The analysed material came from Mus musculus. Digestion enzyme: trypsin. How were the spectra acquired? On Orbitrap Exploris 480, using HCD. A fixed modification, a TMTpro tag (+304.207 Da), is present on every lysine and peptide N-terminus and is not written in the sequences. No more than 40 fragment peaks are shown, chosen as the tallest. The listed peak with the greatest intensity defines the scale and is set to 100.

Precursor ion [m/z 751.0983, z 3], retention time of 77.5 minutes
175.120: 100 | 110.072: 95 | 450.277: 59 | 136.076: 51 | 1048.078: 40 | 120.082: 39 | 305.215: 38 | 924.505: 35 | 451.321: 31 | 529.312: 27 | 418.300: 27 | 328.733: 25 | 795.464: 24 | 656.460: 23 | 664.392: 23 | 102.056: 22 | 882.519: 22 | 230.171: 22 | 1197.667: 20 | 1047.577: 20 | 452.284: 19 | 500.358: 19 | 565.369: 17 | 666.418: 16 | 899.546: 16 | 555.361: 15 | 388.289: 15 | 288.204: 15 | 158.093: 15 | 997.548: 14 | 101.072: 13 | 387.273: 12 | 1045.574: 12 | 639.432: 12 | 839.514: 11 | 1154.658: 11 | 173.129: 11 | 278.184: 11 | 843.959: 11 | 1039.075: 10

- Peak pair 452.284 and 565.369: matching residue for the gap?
  The interval measures 113.085 and matches leucine or isoleucine (L/I), residue mass 113.084.

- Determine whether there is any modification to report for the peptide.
  No.

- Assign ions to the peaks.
  175.120 y1 +R | 288.204 y2 +I | 387.273 y3 +V | 500.358 y4 +I | 656.460 y5 +R | 328.733 y5++ | 899.546 y7 +QD | 450.277 y7++ | 664.392 y11++ | 843.959 y14++ +TEE | 452.284 b1 +F | 565.369 b2 +L | 666.418 b3 +T | 795.464 b4 +E | 924.505 b5 +E | 1039.075 b15++ | 158.093 y1-NH3 | 639.432 y5-NH3 | 882.519 y7-NH3 | 997.548 y8-NH3 | 1197.667 y10-NH3 | 101.072 imm. Q | 102.056 imm. E | 120.082 imm. F | 305.215 intact tag

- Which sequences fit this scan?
  * FLTEELSLDQDRIVIR (prob. 99%)

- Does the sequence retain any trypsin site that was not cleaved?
  The number of missed sites is 1: after R12.